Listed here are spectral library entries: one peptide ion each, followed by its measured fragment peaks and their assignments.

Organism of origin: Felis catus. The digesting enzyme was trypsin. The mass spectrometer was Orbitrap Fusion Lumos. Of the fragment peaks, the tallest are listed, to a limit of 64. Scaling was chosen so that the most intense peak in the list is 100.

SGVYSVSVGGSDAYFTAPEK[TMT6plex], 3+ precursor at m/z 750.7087
- (110.071 7)
- (120.080 22) <Imm-F>
- (136.070 2)
- (136.075 28) <Imm-Y>
- (175.118 4)
- (187.107 2) <int(SV)>
- (199.107 5) <int(PE-CO)>
- (227.102 3) <int(PE)>
- (230.157 2)
- (230.169 17) <intact tag>
- (231.112 7)
- (233.091 2) <int(YS-H2O)>
- (235.143 2)
- (244.128 8) <b3+>
- (248.180 10)
- (251.102 2) <int(YS)>
- (256.128 2)
- (301.688 33) <y3++>
- (313.150 12)
- (332.160 4)
- (370.136 3)
- (376.274 32) <y1+>
- (379.197 2) <a4+>
- (407.190 2) <b4+>
- (412.218 12)
- (434.729 4)
- (435.230 6)
- (442.193 2)
- (473.328 2)
- (476.213 4) <b5-H2O+>
- (485.197 2)
- (494.223 3) <b5+>
- (505.317 22) <y2+>
- (506.185 2)
- (531.276 4)
- (533.197 2)
- (547.287 2)
- (556.233 4)
- (574.243 2)
- (575.283 3) <b6-H2O+>
- (584.360 3) <y3-H2O+>
- (593.291 2) <b6+>
- (601.364 2)
- (602.369 100) <y3+>
- (644.299 3)
- (670.828 2) <y10-NH3++>
- (673.406 19) <y4+>
- (677.333 3)
- (708.111 2)
- (718.932 4)
- (722.964 2)
- (731.395 2)
- (757.367 5)
- (774.453 13) <y5+>
- (778.435 3)
- (795.466 5)
- (852.356 2)
- (871.448 3)
- (903.513 2) <y6-H2O+>
- (921.520 6) <y6+>
- (976.506 6)
- (1084.582 3) <y7+>
- (1239.641 2)
- (1805.658 2)
Posterior probability: 99%

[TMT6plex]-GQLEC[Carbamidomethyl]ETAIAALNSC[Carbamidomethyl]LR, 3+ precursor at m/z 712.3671
- (102.054 11) <Imm-E>
- (110.071 22)
- (120.080 22)
- (133.042 22) <Imm-C(cam)>
- (136.075 16)
- (148.213 7)
- (148.221 14)
- (148.229 15)
- (148.248 21)
- (148.257 15)
- (148.265 8)
- (157.133 10) <int(AI-CO)>
- (175.118 30) <y1+>
- (178.239 9)
- (185.127 14) <int(AI)>
- (199.070 11)
- (213.086 18)
- (230.169 49) <intact tag>
- (248.180 25)
- (271.175 7) <y2-NH3+>
- (290.079 14) <int(EC[Carbamidomethyl])>
- (337.703 7)
- (373.116 37)
- (376.274 38)
- (415.248 25) <b2+>
- (433.295 13)
- (447.310 8)
- (473.326 12)
- (489.357 7)
- (499.341 8)
- (500.341 9) <a3+>
- (515.245 22)
- (524.751 13)
- (528.332 46) <b3+>
- (535.263 11) <y4+>
- (536.768 11)
- (550.763 22)
- (551.264 28)
- (614.369 14)
- (629.380 11) <a4+>
- (632.278 14) <y5-NH3+>
- (636.349 7)
- (649.305 43) <y5+>
- (657.374 100) <b4+>
- (677.345 8)
- (680.905 7)
- (695.288 25)
- (696.276 19)
- (726.402 7)
- (762.388 30) <y6+>
- (816.408 11)
- (817.403 30) <b5+>
- (833.425 55) <y7+>
- (904.462 78) <y8+>
- (946.443 29) <b6+>
- (1017.543 23) <y9+>
- (1018.548 27) <y9+ iso1>
- (1029.480 18) <b7-H2O+>
- (1047.497 14) <b7+>
- (1088.584 9) <y10+>
- (1089.590 12) <y10+ iso1>
- (1101.525 11)
- (1118.529 44) <b8+>
- (1189.631 9) <y11+>
Posterior probability: 99%

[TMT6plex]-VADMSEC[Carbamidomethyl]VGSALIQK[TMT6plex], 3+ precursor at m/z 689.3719
- (102.054 6) <Imm-E>
- (110.071 7)
- (120.080 5)
- (133.042 17) <Imm-C(cam)>
- (198.087 6)
- (199.071 7)
- (199.180 7)
- (212.102 6)
- (226.118 9)
- (230.169 34) <intact tag>
- (232.110 5)
- (286.103 9)
- (329.239 4) <b1+>
- (341.145 10)
- (358.184 8)
- (376.274 66) <y1+>
- (422.706 13)
- (431.218 4)
- (431.711 7)
- (440.225 5)
- (447.312 4)
- (457.218 6)
- (466.222 25)
- (486.322 6) <y2-H2O+>
- (487.306 13) <a3+>
- (490.317 5)
- (504.333 100) <y2+>
- (511.725 8)
- (515.301 26) <b3+>
- (515.756 20)
- (561.262 6)
- (577.349 11)
- (585.380 5)
- (586.380 6)
- (617.416 56) <y3+>
- (645.334 6)
- (646.341 38) <b4+>
- (657.440 5)
- (714.422 4)
- (715.362 11) <b5-H2O+>
- (716.430 5)
- (730.500 37) <y4+>
- (733.373 23) <b5+>
- (782.457 5)
- (801.537 13) <y5+>
- (834.421 6) <a6+>
- (838.444 6)
- (842.479 7)
- (843.480 11)
- (844.401 7) <b6-H2O+>
- (862.414 57) <b6+>
- (927.573 4) <y7-H2O+>
- (931.436 51)
- (945.591 25) <y7+>
- (957.576 5)
- (994.451 11) <a7+>
- (1004.435 5) <b7-H2O+>
- (1022.444 59) <b7+>
- (1044.649 5) <y8+>
- (1121.510 9) <b8+>
- (1178.535 7) <b9+>
- (1247.555 9) <b10-H2O+>
- (1265.560 5) <b10+>
- (1336.601 7) <b11+>
Posterior probability: 99%

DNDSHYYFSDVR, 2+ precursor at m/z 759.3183
- (102.256 1)
- (103.348 1)
- (109.201 1)
- (110.067 2)
- (110.071 30) <Imm-H>
- (117.120 2)
- (119.990 2)
- (120.418 2)
- (122.069 2)
- (122.451 2)
- (142.097 4)
- (147.686 2)
- (158.092 7) <y1-NH3+>
- (175.118 21) <y1+>
- (185.055 4) <int(DS-H2O)>
- (197.103 4) <int(SH-CO)>
- (197.908 2)
- (203.065 2) <int(DS)>
- (207.087 3) <int(SH-H2O)>
- (212.066 3) <b2-H2O+>
- (225.097 8) <int(SH)>
- (230.076 7) <b2+>
- (230.170 4)
- (235.107 2) <int(FS)>
- (257.160 5) <y2-NH3+>
- (273.134 5) <int(HY-CO)>
- (274.187 100) <y2+>
- (299.139 3) <int(YY-CO)>
- (301.128 7) <int(HY)>
- (322.114 5)
- (327.134 3) <int(YY)>
- (345.102 5) <b3+>
- (358.461 2)
- (388.161 4) <int(SHY)>
- (412.481 3)
- (476.246 4) <y4+>
- (482.756 2)
- (506.164 4)
- (523.189 5)
- (524.172 4)
- (533.555 3)
- (541.200 13) <a5+>
- (543.753 4) <y8++>
- (551.184 9) <b5-H2O+>
- (569.194 17) <b5+>
- (623.313 9) <y5+>
- (632.130 2)
- (698.289 4)
- (704.261 10) <a6+>
- (715.229 2) <b6-NH3+>
- (732.255 10) <b6+>
- (786.377 42) <y6+>
- (813.313 4)
- (867.324 3) <a7+>
- (895.321 4) <b7+>
- (900.349 3)
- (931.425 3) <y7-H2O+>
- (949.439 50) <y7+>
- (1086.499 11) <y8+>
- (1173.529 5) <y9+>
Posterior probability: 99%